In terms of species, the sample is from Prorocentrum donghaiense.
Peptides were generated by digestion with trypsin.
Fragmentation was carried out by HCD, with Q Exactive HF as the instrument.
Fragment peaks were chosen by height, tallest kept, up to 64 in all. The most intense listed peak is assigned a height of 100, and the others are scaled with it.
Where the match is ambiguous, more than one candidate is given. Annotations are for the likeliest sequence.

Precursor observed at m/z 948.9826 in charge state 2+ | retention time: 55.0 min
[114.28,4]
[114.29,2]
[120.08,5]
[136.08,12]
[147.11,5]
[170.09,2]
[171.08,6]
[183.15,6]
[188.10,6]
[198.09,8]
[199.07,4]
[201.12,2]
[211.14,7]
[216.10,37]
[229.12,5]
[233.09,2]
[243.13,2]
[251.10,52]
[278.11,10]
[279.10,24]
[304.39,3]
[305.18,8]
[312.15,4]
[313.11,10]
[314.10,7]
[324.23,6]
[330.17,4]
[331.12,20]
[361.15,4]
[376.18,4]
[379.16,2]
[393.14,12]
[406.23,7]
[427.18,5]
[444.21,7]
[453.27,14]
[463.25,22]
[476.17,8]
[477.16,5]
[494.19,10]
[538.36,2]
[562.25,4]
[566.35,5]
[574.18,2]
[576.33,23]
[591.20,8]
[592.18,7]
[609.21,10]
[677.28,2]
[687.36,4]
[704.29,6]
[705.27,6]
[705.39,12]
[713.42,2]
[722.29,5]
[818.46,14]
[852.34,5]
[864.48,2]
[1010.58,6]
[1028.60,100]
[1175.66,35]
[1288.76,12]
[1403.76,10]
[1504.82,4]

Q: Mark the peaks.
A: 147.11 y1, 305.18 y3, 406.23 y4, 463.25 y5, 576.33 y6, 818.46 y8, 1028.60 y10, 1175.66 y11, 1288.76 y12, 1403.76 y13, 1504.82 y14, 279.10 b2, 393.14 b3, 494.19 b4, 609.21 b5, 722.29 b6, 201.12 y2-NH3, 687.36 y7-H2O, 1010.58 y10-H2O, 476.17 b4-H2O, 477.16 b4-NH3, 591.20 b5-H2O, 592.18 b5-NH3, 704.29 b6-H2O, 705.27 b6-NH3, 852.34 b7-NH3, 251.10 a2, 183.15 PI-CO internal, 188.10 NT-CO internal, 198.09 NT-H2O internal, 211.14 PI internal, 216.10 NT internal, 229.12 DL internal, 243.13 LE internal, 278.11 YN internal, 312.15 TDL-H2O internal, 313.11 NTD-H2O internal, 324.23 PIL internal, 330.17 TDL internal, 331.12 NTD internal, 361.15 YNT-H2O internal, 376.18 DLF internal, 379.16 YNT internal, 444.21 NTDL internal, 453.27 PILE internal, 566.35 PILEL internal, 120.08 immonium F, 136.08 immonium Y

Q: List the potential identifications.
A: DYNTDLFPILELGTSAK
Match probability: 0.99
Other contenders: none in contention

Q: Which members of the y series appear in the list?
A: y1, y3, y4, y5, y6, y8, y10, y11, y12, y13 and y14.

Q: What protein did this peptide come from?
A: Isopropylmalate dehydrogenase-like domain-containing protein (PCOR1329_LOCUS38274, A0ABN9TE90, Prorocentrum cordatum), residues 891 to 907.

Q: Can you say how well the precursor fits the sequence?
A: The error is -0.5 ppm, given a calculated m/z of 948.9831.